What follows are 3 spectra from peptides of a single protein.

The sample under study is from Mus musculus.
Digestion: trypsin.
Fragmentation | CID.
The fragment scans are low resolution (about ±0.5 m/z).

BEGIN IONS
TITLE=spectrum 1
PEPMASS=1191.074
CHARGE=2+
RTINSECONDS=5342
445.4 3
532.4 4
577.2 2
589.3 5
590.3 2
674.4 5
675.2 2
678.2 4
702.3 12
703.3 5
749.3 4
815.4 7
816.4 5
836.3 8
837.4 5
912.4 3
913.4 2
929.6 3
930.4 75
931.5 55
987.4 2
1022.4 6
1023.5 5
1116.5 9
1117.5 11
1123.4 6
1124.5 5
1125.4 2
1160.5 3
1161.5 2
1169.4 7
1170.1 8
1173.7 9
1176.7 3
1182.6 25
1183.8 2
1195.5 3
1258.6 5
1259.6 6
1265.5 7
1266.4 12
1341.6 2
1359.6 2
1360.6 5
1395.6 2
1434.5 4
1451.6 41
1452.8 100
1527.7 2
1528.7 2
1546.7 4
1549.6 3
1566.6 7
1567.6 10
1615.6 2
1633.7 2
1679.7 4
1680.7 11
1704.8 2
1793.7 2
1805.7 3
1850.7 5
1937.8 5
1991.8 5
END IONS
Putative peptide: (tmt)-SQSGILDGEAATWSATGEESR [0.99]
Annotated peaks:
- 532.4: b3
- 577.2: y5
- 589.3: b4
- 590.3: b4+i
- 674.4: a5
- 678.2: y6
- 702.3: b5
- 703.3: b5+i
- 749.3: y7
- 815.4: b6
- 816.4: b6+i
- 836.3: y8
- 837.4: y8+i
- 912.4: b7-H2O
- 930.4: b7
- 931.5: b7+i
- 987.4: b8
- 1022.4: y9
- 1116.5: b9
- 1123.4: y10
- 1124.5: y10+i
- 1258.6: b11
- 1265.5: y12
- 1341.6: b12-H2O
- 1359.6: b12
- 1434.5: y14-NH3
- 1451.6: y14
- 1527.7: b13-H2O
- 1528.7: b13-NH3
- 1549.6: y15-NH3
- 1566.6: y15
- 1679.7: y16

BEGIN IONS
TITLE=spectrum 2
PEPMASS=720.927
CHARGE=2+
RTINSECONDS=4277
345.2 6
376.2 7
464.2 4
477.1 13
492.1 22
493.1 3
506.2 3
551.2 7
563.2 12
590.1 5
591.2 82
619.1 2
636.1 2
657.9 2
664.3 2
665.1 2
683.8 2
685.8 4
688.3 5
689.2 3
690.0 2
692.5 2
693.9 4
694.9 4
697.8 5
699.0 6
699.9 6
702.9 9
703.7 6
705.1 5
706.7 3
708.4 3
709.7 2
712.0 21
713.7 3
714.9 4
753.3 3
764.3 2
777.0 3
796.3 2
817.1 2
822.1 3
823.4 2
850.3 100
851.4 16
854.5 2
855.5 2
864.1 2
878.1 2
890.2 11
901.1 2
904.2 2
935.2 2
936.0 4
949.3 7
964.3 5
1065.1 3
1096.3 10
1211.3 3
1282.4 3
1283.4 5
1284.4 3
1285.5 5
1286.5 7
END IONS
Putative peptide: (tmt)-DFVPYITK(tmt) [0.99]
Annotated peaks:
- 345.2: b1
- 376.2: y1
- 464.2: a2
- 477.1: y2
- 492.1: b2
- 493.1: b2+i
- 563.2: a3
- 590.1: y3
- 591.2: b3
- 688.3: b4
- 712.0: precursor-H2O(2+)
- 753.3: y4
- 850.3: y5
- 851.4: y5+i
- 949.3: y6
- 964.3: b6
- 1096.3: y7

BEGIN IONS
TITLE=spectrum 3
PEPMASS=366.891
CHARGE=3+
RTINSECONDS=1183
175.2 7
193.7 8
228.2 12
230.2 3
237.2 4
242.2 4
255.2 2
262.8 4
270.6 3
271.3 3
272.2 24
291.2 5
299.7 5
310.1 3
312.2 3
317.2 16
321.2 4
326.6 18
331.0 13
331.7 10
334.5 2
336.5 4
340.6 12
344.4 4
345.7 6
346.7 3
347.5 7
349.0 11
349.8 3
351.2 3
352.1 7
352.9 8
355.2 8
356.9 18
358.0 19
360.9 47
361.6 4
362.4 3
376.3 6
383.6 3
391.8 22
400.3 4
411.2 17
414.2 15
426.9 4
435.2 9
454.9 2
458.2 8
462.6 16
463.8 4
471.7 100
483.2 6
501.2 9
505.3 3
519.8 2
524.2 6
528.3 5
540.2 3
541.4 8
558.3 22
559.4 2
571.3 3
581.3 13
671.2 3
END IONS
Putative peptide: (tmt)-SPSGLRPR [0.99]
Annotated peaks:
- 175.2: y1
- 272.2: y2
- 299.7: y5(2+)
- 317.2: b1
- 360.9: precursor-H2O(3+)
- 391.8: y7(2+)
- 411.2: y3-NH3
- 414.2: b2 or b6(2+)
- 462.6: b7(2+)
- 501.2: b3
- 541.4: y4
- 558.3: b4
- 559.4: b4+i

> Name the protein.
Tuberin (Tsc2, Q61037).